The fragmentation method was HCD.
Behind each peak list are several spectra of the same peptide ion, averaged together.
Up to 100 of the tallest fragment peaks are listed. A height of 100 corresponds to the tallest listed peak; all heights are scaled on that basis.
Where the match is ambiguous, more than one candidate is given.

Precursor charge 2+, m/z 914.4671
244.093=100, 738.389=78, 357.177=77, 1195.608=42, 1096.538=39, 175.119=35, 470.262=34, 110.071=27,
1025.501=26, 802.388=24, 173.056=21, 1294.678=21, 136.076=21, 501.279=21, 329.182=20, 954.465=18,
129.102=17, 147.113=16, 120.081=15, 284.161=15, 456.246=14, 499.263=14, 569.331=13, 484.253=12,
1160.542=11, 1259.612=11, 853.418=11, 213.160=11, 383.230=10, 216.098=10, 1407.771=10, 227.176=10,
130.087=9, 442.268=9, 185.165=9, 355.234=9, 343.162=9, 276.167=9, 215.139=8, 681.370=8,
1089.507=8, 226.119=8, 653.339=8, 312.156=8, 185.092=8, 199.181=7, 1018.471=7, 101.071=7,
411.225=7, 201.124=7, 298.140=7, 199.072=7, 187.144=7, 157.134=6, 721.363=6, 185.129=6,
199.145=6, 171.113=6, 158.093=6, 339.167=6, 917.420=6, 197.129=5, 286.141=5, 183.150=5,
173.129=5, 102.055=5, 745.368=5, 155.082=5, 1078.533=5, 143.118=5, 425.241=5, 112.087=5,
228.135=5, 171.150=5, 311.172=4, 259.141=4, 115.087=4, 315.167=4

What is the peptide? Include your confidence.
DGAILVVAATDGPM[Oxidation]PQTR, probability 0.99

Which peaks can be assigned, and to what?
- 244.09: b3+
- 738.39: y7-CH4SO+
- 357.18: b4+
- 1195.61: y12-CH4SO+
- 1096.54: y11-CH4SO+
- 175.12: y1+
- 470.26: b5+
- 1025.50: y10-CH4SO+
- 802.39: y7+
- 173.06: b2+
- 1294.68: y13-CH4SO+
- 501.28: y4+
- 329.18: a4+
- 954.47: y9-CH4SO+
- 569.33: b6+
- 484.25: y4-NH3+
- 1160.54: y11+
- 1259.61: y12+
- 853.42: y8-CH4SO+
- 216.10: a3+
- 1407.77: y14-CH4SO+
- 442.27: a5+
- 355.23: GAIL internal
- 276.17: y2+
- 681.37: y6-CH4SO+
- 1089.51: y10+
- 1018.47: y9+
- 101.07: imm Q
- 158.09: y1-NH3+
- 339.17: b4-H2O+
- 917.42: y8+
- 745.37: y6+
- 112.09: imm R-NH3
- 259.14: y2-NH3+

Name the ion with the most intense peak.
The annotation at m/z 244.093 is b3+, which stands for the first 3 residues (DGA), charge 1+.

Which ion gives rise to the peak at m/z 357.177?
m/z 357.177 corresponds to b4+, i.e. the first 4 residues (DGAI), charge 1+.

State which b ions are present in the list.
b2, b3, b4, b5 and b6.

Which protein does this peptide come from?
Elongation factor Tu 2 (tufB, P0CE48), residues 100 to 117; the same sequence is also encoded elsewhere (other genes: 1).